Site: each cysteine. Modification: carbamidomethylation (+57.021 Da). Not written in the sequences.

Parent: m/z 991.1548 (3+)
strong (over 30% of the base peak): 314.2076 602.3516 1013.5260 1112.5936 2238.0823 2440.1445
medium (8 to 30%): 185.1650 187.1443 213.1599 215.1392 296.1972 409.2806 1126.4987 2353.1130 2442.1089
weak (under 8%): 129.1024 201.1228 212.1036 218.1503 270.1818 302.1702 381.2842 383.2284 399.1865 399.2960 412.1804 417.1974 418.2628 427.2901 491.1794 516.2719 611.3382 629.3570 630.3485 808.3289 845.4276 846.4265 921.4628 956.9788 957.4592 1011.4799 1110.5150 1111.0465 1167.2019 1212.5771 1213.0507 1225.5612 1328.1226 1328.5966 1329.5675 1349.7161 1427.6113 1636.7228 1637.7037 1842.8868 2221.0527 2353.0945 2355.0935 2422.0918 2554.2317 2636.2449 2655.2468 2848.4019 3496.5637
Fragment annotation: nothing assigned
Leading candidate: no peptide assigned

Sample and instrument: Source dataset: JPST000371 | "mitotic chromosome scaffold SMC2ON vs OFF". The sample was obtained from Gallus gallus. Mitotic chromosome scaffolds isolated from SILAC-labelled cells with SMC2 on or off, mixed, digested and analysed by LC-MS/MS with HCD on an LTQ Orbitrap Velos. Sample conditions: material: mitotic chromosome scaffold; silac mix: SMC2 on versus SMC2 off. Cleaved with trypsin. Instrument | LTQ Orbitrap Velos.